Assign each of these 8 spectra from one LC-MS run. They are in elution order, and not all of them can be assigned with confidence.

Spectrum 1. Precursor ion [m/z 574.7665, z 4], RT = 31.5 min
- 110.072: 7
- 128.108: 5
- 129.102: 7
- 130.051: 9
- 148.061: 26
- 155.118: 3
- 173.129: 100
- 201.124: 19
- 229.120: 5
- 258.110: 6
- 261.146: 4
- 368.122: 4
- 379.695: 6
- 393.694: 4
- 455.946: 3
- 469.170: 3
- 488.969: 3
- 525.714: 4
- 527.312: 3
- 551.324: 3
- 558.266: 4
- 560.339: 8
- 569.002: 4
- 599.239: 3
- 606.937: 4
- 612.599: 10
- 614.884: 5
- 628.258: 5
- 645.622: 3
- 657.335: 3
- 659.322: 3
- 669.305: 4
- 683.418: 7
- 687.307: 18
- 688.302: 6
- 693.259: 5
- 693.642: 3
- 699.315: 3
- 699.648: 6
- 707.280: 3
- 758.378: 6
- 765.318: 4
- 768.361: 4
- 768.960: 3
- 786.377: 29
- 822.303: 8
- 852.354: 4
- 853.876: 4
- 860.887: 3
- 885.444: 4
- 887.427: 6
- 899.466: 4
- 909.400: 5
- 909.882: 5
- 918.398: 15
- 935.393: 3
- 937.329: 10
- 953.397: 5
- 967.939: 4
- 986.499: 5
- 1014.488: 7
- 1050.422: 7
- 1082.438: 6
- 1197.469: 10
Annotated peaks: 110.072 imm(H), 130.051 y1-H2O, 148.061 y1, 173.129 a2, 201.124 b2, 229.120 int(VE), 261.146 y2, 368.122 int(HDD), 599.239 y10++, 628.258 y5, 699.315 y18+++, 699.648 y18+++ isotope, 765.318 y6, 852.354 y7, 887.427 b8, 935.393 y8-H2O, 953.397 y8, 986.499 b9, 1082.438 y9, 1197.469 y10
Putative IDs: {"TVETRDGQVIN(+0.98)ETSHHDDLE": "98%"}

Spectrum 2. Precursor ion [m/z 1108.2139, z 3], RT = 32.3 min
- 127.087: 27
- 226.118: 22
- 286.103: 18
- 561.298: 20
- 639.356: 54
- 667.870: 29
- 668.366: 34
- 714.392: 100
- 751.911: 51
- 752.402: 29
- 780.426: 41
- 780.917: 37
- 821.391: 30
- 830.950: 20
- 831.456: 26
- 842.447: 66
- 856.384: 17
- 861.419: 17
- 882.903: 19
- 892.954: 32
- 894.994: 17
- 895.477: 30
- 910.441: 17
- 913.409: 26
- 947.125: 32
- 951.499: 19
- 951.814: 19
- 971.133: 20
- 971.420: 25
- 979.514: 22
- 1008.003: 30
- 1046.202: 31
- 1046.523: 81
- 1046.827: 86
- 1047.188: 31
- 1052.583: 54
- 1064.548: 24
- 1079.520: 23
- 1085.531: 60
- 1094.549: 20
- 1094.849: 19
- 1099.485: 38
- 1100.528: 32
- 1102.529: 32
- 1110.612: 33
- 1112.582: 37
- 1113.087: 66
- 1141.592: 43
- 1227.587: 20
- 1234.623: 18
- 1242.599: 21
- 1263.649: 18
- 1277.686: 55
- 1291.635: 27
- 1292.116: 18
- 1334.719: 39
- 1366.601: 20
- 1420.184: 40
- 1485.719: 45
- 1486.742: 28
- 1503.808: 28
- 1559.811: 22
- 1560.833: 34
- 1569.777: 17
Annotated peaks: 226.118 int(AGP), 286.103 int(P(+15.99)GD), 639.356 y14++, 667.870 y15++, 668.366 y15++ isotope, 714.392 y7, 751.911 y17++, 780.426 y18++, 830.950 y19++, 831.456 y19++ isotope, 842.447 y9, 856.384 b10, 971.420 b11, 1052.583 y11, 1099.485 b13, 1102.529 p-NH3+++, 1112.582 y26++, 1113.087 y26++ isotope, 1277.686 y14, 1334.719 y15, 1366.601 b16, 1559.811 y18
Putative IDs: {"GEP(+15.99)GDAGAKGDAGPP(+15.99)GPAGATGPAGPAGPIGAP(+15.99)GP(+15.99)KGAR": "35%"}

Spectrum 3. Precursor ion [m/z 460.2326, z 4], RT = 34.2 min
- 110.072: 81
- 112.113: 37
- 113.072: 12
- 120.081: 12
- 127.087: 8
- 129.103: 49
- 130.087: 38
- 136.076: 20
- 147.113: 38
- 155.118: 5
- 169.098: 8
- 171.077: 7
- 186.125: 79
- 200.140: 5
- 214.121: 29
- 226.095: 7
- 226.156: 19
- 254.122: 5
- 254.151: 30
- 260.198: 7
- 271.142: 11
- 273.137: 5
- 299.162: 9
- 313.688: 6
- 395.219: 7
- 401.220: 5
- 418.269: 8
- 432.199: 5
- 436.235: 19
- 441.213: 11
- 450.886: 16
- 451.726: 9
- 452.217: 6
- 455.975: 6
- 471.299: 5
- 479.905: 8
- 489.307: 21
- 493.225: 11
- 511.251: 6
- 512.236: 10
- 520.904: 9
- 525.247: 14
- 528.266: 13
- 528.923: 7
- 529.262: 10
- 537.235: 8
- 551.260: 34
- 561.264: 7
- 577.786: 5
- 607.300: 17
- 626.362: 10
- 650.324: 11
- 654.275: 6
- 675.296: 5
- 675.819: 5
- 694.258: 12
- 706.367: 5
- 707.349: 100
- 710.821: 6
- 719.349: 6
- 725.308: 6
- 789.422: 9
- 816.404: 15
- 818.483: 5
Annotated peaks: 110.072 imm(H), 112.113 a1, 120.081 imm(F), 129.103 y1-H2O, 130.087 y1-NH3, 136.076 imm(Y), 147.113 y1, 226.156 a2, 254.151 b2, 260.198 y2, 313.688 y6++, 395.219 y7++, 401.220 b3, 418.269 y4, 450.886 y12+++, 451.726 b8-H2O++, 452.217 b8-NH3++, 455.975 p-NH3++++, 471.299 y5-H2O, 479.905 y13+++, 489.307 y5, 493.225 b13+++, 525.247 b9++, 528.266 y9++, 528.923 y14+++, 529.262 y14+++ isotope, 607.300 y11++, 626.362 y6, 675.296 b11++, 675.819 y12++, 710.821 b12++, 719.349 y13++, 789.422 y7
Putative IDs: {"(+26.02)-LNFSHGTHEYHAGTIK": "90%"}

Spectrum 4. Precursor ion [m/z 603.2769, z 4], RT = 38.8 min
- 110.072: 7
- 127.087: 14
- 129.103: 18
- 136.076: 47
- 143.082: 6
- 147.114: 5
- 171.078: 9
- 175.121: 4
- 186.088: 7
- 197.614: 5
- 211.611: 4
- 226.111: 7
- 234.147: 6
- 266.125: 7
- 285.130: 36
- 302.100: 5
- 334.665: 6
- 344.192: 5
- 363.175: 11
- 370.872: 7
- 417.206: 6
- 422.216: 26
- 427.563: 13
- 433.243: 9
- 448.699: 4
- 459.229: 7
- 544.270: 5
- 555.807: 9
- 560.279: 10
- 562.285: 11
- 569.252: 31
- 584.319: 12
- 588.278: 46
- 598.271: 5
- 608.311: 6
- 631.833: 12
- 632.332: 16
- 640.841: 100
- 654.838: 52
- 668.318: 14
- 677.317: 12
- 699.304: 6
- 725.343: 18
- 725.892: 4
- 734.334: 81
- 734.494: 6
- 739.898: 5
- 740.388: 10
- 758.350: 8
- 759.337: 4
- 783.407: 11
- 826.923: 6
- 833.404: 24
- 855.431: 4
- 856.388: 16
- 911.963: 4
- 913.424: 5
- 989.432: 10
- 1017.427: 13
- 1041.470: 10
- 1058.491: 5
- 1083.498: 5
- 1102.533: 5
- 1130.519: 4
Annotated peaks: 110.072 imm(H), 129.103 y1-H2O, 136.076 imm(Y), 147.114 y1, 186.088 int(QG), 211.611 b4++, 234.147 y2, 266.125 b2, 285.130 b5++, 302.100 int(GDE), 334.665 b6++, 344.192 y3-H2O, 363.175 b7++, 417.206 y8++, 422.216 b4, 433.243 y4, 448.699 b9-NH3++, 544.270 y5-H2O, 562.285 y5, 569.252 b5, 598.271 b11-NH3++, 668.318 b6, 677.317 y6, 699.304 b13-NH3++, 725.343 b7, 734.334 y7, 758.350 y21+++, 833.404 y8, 856.388 b8, 989.432 b18++, 1041.470 b10, 1083.498 y10
Putative IDs: {"HQGVM(+15.99)VGMGQK(+43.01)DSYVGDEAQSK": "90%"}

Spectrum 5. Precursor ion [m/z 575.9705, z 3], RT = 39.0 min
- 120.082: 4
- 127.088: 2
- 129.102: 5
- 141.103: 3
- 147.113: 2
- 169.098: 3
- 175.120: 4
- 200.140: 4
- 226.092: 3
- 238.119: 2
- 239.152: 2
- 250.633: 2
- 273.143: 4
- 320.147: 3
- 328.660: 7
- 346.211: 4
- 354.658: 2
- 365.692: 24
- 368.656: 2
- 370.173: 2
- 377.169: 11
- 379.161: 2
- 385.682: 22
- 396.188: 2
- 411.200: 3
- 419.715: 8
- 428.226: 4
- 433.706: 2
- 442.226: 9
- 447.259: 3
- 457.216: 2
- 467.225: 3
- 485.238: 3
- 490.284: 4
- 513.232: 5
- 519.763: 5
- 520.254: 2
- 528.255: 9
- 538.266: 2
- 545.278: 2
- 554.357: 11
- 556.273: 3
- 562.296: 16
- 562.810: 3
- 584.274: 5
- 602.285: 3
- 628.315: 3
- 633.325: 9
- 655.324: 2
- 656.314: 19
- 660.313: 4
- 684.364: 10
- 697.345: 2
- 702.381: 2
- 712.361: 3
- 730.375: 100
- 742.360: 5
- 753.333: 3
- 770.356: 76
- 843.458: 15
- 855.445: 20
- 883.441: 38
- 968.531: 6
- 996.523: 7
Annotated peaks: 129.102 y1-H2O, 141.103 int(PA-CO), 147.113 y1, 169.098 int(PA), 200.140 y2-H2O, 320.147 b7-NH3++, 328.660 b7++, 346.211 y4, 365.692 y8++, 377.169 b8-NH3++, 385.682 b8++, 433.706 b9-NH3++, 442.226 b9++, 447.259 y5, 457.216 b5, 513.232 int(PAS(+27.99)TGA), 528.255 b6, 628.315 a7, 633.325 y7, 656.314 b7, 712.361 y8-H2O, 730.375 y8, 742.360 a8, 753.333 b8-NH3, 770.356 b8, 843.458 y9, 855.445 a9, 883.441 b9, 968.531 a10, 996.523 b10
Putative IDs: {"DGRGAAQNIIPAS(+27.99)TGAAK": "85%"}

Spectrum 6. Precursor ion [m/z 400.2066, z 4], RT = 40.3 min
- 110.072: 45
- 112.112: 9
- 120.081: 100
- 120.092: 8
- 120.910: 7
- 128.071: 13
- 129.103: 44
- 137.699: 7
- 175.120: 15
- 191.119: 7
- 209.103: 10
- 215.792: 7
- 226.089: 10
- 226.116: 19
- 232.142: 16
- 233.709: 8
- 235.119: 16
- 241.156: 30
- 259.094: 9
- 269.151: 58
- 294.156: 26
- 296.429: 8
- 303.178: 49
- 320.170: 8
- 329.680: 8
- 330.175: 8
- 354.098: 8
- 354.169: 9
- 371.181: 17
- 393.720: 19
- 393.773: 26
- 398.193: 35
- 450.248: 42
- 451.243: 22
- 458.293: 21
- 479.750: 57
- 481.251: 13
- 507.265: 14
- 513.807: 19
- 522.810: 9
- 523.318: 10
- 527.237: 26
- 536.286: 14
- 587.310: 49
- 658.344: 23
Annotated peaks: 110.072 imm(H), 112.112 a1, 120.081 imm(F), 175.120 y1, 209.103 int(AH), 232.142 y2, 241.156 a2, 259.094 int(EE), 269.151 b2, 294.156 y5++, 303.178 y3, 320.170 y9+++, 329.680 y6++, 393.720 y7++, 398.193 b3, 450.248 y4, 451.243 y8++, 479.750 y9++, 527.237 b4, 536.286 y10++, 587.310 y5, 658.344 y6
Putative IDs: {"(+26.02)-IEEELGDKAHFAGR": "85%"}

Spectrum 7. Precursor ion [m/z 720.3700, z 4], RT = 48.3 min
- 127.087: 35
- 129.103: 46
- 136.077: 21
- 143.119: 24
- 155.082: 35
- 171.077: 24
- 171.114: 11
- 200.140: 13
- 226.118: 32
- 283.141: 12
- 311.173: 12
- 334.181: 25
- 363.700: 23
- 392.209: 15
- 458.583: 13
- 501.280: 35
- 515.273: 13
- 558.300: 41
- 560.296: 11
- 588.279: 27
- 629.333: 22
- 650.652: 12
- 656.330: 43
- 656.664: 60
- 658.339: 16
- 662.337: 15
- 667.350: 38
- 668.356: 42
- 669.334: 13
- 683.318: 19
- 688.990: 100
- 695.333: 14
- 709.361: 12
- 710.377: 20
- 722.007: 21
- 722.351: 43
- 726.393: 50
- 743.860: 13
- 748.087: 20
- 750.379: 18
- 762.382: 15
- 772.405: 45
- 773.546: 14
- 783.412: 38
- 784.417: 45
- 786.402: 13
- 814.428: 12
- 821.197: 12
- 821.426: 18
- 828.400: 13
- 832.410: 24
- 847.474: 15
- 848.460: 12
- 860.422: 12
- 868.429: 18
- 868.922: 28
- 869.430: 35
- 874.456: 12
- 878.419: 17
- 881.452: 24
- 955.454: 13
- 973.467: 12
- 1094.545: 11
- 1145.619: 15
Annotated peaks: 143.119 a2, 171.114 b2, 226.118 int(GPA), 283.141 int(GPQ), 311.173 b4-H2O, 363.700 y8++, 392.209 y9++, 501.280 y5, 558.300 y6, 629.333 y7, 709.361 y8-NH3, 726.393 y8, 783.412 y9, 847.474 b10, 868.429 y19++
Putative IDs: {"GLTGPIGPPGPAGAP(+15.99)GDKGEAGPQGPAGPTGAR": "20%", "GLTGPIGPP(+15.99)GPAGAPGDKGEAGPQGPAGPTGAR": "10%"}
Too few site-determining ions to place the modification firmly.

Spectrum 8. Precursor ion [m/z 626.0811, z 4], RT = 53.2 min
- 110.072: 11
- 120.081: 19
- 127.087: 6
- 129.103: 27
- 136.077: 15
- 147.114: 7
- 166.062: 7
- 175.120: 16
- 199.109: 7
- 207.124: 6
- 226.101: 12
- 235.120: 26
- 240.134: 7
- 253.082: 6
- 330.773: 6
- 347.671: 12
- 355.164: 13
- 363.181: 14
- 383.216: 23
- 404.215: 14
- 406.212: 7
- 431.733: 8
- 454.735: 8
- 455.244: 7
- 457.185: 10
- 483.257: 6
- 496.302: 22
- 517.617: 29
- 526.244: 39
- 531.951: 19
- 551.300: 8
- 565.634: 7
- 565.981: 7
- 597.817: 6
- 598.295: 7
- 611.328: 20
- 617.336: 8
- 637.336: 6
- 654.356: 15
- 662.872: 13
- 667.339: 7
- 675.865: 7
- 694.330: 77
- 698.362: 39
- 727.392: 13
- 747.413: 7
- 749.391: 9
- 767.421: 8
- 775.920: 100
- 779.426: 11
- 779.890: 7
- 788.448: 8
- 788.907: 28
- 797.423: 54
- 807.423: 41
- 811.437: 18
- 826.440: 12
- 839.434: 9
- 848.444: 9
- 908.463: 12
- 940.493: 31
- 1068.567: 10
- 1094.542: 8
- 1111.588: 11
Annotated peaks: nothing assigned
Putative IDs: no reliable match

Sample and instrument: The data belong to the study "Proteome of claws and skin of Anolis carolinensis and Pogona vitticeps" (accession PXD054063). The study's record names Anolis carolinensis and Pogona vitticeps. Sample conditions: material: back skin. Digestion: trypsin. The fragmentation method was HCD, and the measurements were made on Orbitrap Exploris 480.